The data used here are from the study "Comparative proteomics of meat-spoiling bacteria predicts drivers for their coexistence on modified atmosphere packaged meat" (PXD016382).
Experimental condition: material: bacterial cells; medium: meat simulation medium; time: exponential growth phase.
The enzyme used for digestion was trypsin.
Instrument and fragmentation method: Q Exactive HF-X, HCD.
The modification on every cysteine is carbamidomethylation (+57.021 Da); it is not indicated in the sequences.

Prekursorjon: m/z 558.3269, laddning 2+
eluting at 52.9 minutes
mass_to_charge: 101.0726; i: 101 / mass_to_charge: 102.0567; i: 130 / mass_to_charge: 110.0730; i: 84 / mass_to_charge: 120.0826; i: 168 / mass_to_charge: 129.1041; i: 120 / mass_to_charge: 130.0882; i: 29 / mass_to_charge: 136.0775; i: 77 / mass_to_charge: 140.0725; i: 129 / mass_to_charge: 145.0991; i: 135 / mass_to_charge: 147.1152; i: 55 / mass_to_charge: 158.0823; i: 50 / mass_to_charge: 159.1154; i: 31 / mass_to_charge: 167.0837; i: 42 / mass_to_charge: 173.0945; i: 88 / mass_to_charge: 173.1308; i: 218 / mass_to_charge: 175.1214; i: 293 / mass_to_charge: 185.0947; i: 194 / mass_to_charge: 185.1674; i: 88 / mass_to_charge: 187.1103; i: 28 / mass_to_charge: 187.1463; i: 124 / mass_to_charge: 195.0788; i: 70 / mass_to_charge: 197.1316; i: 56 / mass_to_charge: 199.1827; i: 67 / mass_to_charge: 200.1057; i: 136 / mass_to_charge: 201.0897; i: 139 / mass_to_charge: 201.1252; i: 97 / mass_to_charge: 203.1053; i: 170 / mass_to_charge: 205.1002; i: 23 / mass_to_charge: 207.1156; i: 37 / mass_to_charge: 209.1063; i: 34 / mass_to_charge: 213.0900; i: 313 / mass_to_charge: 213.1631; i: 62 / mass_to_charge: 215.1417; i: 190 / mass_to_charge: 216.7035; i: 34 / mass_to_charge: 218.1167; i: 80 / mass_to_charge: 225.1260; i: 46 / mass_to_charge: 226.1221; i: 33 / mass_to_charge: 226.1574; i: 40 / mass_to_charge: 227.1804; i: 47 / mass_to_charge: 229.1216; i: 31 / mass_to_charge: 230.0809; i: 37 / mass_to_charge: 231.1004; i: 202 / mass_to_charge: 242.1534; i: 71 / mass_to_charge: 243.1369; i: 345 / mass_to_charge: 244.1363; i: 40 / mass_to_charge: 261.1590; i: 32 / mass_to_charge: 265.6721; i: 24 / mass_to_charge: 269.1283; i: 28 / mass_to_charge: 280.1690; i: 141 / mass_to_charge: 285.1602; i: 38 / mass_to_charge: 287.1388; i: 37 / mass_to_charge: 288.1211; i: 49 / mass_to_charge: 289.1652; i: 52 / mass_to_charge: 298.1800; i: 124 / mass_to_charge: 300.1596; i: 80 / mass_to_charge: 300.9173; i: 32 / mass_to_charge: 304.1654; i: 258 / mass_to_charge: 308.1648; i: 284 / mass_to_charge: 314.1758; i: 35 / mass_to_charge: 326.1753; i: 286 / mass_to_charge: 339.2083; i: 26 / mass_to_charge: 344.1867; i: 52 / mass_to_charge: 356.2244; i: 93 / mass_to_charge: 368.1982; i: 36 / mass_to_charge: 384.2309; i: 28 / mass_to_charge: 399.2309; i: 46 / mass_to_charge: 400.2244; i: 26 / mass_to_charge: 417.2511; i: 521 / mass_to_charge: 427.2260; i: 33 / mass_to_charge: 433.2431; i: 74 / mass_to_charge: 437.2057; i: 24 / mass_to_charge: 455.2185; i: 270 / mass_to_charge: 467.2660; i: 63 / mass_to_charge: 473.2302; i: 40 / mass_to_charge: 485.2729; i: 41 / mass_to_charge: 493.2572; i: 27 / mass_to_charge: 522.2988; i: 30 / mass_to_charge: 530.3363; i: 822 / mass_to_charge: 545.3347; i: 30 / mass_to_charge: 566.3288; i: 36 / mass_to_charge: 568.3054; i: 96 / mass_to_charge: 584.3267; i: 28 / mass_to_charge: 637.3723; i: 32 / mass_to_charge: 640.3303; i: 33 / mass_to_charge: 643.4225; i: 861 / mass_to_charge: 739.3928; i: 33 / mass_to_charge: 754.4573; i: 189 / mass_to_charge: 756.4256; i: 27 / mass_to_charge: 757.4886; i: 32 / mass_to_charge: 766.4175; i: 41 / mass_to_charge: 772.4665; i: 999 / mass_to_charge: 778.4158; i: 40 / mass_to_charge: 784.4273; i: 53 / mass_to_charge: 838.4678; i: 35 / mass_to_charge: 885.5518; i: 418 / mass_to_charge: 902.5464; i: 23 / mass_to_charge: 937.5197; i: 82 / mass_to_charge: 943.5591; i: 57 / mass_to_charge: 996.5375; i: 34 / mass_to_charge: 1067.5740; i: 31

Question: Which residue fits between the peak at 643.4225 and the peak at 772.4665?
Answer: The difference is 129.0440, which corresponds to glutamate (E), residue mass 129.0426.

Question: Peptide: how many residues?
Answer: The peptide has 9 residues.

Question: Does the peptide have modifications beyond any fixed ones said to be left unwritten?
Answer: No, none to report.

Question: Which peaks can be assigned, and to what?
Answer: 102.0567 a1, 175.1214 y1, 187.1463 int TI-CO, 197.1316 int TI-H2O, 199.1827 int LL-CO, 203.1053 a2, 213.0900 b2-H2O, 215.1417 int TI, 225.1260 int IE-H2O, 227.1804 int LL, 231.1004 b2, 243.1369 int IE, 265.6721 y4^2+, 287.1388 y2-NH3, 304.1654 y2, 326.1753 b3-H2O, 344.1867 b3, 356.2244 int IEL, 400.2244 y3-NH3, 417.2511 y3, 455.2185 b4-H2O, 473.2302 b4, 530.3363 y4, 568.3054 b5-H2O, 643.4225 y5, 754.4573 y6-H2O, 772.4665 y6, 885.5518 y7

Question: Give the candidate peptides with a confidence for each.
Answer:
1. ETIELLIER | very strong

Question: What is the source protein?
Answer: Isopentenyl-diphosphate delta-isomerase (fni, A0AAW9JZC8, Carnobacterium maltaromaticum), residues 193 to 201.